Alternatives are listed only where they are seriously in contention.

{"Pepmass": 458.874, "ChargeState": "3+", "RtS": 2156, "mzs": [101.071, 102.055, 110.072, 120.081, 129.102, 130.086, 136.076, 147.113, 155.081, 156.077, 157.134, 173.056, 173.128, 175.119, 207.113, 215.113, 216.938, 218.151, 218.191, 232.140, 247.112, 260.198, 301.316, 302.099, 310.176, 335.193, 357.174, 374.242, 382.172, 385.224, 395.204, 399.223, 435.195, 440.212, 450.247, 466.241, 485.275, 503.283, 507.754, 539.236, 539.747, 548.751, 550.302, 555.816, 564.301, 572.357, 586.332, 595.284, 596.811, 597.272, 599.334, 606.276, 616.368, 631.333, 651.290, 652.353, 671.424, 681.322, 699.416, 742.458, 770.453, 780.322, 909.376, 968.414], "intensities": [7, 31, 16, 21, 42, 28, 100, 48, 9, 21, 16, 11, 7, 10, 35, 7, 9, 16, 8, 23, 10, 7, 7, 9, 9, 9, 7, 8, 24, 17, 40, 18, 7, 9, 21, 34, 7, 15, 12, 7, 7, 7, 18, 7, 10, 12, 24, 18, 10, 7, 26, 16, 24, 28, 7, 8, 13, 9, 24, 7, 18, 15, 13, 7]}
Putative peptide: YDRICEEAYGR
Chance of being right: 0.99
Modified residues: none
Theoretical neutral mass: 1373.6034 Da
Backbone bonds with an ion: 8 of 10
Neutral mass: 1373.600 Da
Assignments:
* 136.076 = Y immonium
* 395.204 = y3+
* 466.241 = y4+
* 102.055 = E immonium
* 232.140 = y2+
* 595.284 = y5+
* 606.276 = y10++
* 909.376 = b7+
* 175.119 = y1+
* 215.113 = y2-NH3+
* 597.272 = y10-H2O++
* 651.290 = b5+
* 435.195 = b3+

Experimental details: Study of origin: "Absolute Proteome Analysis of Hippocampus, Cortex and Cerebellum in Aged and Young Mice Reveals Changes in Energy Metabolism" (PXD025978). The sample analysed here came from Mus musculus. Protease for the digest: trypsin. Acquired on Q Exactive HF with HCD.